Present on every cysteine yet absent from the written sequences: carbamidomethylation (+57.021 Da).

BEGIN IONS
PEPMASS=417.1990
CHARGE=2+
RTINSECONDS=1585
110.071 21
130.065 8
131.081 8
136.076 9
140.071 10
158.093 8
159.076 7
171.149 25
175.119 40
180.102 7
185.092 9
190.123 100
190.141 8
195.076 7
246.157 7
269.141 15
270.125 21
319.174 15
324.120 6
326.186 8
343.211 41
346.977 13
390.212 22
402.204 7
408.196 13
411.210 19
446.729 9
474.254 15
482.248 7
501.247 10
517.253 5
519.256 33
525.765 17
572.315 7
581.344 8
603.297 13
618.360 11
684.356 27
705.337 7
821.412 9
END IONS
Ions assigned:
* 175.119 = y1
* 319.174 = y3
* 390.212 = y4
* 519.256 = y5
* 705.337 = y6
* 158.093 = y1-NH3
* 501.247 = y5-H2O
* 408.196 = precursor-H2O++
Matches:
1) QWEAGSR [high]
Modified residues: none
Elemental formula: C35H52N12O12
Precursor error: +0.8 ppm
Intensity explained: 23%
Backbone bonds with an ion: 5 of 6
Order taken from the database: G5-S6

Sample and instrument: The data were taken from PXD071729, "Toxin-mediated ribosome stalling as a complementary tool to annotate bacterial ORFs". Sample organism: Mycobacterium tuberculosis H37Rv. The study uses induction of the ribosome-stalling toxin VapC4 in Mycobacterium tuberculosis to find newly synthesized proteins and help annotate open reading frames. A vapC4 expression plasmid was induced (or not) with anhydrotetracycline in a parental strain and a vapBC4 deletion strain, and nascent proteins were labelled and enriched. The digest was prepared with trypsin. MS used: Orbitrap Eclipse.